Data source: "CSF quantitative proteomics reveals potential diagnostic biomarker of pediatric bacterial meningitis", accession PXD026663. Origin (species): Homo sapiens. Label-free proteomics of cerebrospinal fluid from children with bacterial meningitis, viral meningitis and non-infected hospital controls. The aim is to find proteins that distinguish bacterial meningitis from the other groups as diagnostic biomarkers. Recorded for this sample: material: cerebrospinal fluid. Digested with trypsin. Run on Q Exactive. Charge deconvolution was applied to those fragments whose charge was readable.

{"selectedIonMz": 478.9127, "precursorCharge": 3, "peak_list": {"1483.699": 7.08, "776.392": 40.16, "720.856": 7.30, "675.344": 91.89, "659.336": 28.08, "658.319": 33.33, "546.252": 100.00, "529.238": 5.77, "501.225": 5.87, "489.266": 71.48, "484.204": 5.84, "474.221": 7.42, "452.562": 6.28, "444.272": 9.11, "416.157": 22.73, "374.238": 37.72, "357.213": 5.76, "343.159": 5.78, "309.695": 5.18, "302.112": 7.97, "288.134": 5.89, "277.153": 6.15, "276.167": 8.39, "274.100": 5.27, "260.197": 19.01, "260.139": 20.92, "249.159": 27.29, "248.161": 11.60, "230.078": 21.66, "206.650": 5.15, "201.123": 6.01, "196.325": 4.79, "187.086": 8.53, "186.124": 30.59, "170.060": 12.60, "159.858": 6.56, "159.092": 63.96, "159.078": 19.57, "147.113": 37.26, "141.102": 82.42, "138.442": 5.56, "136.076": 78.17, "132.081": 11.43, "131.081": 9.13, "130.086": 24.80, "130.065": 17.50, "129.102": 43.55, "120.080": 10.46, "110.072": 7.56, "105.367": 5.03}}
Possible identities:
* [Carbamidomethyl]-KSASDLTWDNLK (more likely than not)
* K[Carbamidomethyl]SASDLTWDNLK (less likely)
The peaks do not settle the modification site.
Protein match: Serotransferrin (TF, P02787)
Protein positions: 453-464
Protein's organism: Homo sapiens
Measured neutral mass: 1433.716 Da
Matched peaks, taking the likeliest candidate:
  546.252 b5
  675.344 y5
  489.266 y4
  159.092 immonium W
  129.102 y1-H2O
  776.392 y6
  374.238 y3
  147.113 y1
  658.319 y5-NH3
  186.124 b1
  659.336 b6
  130.086 y1-NH3
  416.157 internal-WDN
  230.078 internal-DN
  260.139 internal-TW-CO
  159.078 internal-SA
  260.197 y2
  131.081 internal-SA-CO
  302.112 internal-WD
  288.134 internal-TW
  343.159 internal-DNL
  529.238 internal-WDNL
  357.213 y3-NH3